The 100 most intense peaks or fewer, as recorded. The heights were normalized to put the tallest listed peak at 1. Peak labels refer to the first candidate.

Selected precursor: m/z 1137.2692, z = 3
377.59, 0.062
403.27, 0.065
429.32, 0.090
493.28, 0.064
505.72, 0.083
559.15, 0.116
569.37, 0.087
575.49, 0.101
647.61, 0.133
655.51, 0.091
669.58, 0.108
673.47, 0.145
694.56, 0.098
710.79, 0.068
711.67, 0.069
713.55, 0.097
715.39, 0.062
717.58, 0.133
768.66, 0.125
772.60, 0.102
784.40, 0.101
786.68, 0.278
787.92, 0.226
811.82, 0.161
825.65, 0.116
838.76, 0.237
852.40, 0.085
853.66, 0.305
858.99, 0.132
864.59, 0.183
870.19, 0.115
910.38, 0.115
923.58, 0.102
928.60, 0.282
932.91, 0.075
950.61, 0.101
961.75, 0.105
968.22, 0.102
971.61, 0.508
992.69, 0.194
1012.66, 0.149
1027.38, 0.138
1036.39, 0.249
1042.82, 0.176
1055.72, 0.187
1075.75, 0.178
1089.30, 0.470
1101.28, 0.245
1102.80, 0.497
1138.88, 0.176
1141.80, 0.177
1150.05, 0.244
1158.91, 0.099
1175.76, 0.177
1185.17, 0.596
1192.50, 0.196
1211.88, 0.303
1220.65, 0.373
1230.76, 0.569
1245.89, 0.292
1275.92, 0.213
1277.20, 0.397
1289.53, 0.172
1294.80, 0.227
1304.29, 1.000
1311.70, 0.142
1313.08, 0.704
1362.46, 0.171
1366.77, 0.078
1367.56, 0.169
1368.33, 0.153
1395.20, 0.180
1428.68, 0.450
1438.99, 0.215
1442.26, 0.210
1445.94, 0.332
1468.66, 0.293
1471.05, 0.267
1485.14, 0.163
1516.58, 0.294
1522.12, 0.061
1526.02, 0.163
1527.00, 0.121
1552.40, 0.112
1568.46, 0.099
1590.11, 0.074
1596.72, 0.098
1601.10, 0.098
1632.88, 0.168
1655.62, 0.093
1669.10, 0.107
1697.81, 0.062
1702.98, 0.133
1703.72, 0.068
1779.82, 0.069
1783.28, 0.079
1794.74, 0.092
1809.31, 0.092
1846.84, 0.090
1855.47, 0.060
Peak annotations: no assignments
Putative peptide: no confident match
Precursor neutral mass: 3408.786 Da

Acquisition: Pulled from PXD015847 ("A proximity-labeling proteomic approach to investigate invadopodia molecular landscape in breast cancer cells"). The sample originates from Homo sapiens. Conditions of this sample: strain: MDA-MB-231; material: cells; extract: avidin pulldown of biotinylated proteins. Proteolytic enzyme: trypsin. MS instrument: LTQ Orbitrap Velos. Fragment tolerance: 0.5 m/z.